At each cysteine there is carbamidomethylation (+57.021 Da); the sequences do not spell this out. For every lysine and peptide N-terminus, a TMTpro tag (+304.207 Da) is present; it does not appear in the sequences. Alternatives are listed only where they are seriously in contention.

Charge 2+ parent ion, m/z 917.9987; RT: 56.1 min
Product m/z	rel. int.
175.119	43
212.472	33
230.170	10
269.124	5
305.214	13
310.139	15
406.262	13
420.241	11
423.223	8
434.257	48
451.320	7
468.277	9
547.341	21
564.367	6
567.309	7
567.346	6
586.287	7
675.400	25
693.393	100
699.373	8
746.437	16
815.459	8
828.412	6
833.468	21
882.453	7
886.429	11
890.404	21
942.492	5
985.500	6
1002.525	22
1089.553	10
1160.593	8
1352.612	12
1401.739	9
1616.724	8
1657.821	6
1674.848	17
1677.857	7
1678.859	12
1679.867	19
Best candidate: ELQASPPDLYIER
Certainty: confident, 99%
Alternative assignments: n/a
Modifications: only the fixed ones
Precursor mass error: +1.7 ppm
Share of listed intensity explained: 64%
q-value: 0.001
Observed mass: 1833.983 Da
Residues the ladder does not order: P6-D8, L9-E12
Peak assignments: y1 at 175.119 | whole tag at 305.214 | int PPD at 310.139 | a1 at 406.262 | int PPDL at 423.223 | b1 at 434.257 | b2 at 547.341 | int PPDLY at 586.287 | b3 at 675.400 | y5 at 693.393 | int PPDLYI at 699.373 | b4 at 746.437 | b5-H2O at 815.459 | b5 at 833.468 | y8-NH3 at 985.500 | y8 at 1002.525 | y9 at 1089.553 | y10 at 1160.593 | y12 at 1401.739

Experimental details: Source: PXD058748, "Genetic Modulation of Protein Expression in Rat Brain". The sample material stems from Rattus norvegicus. Experimental condition: material: whole brain. The digestion used trypsin. Data were collected with HCD fragmentation on Orbitrap Fusion.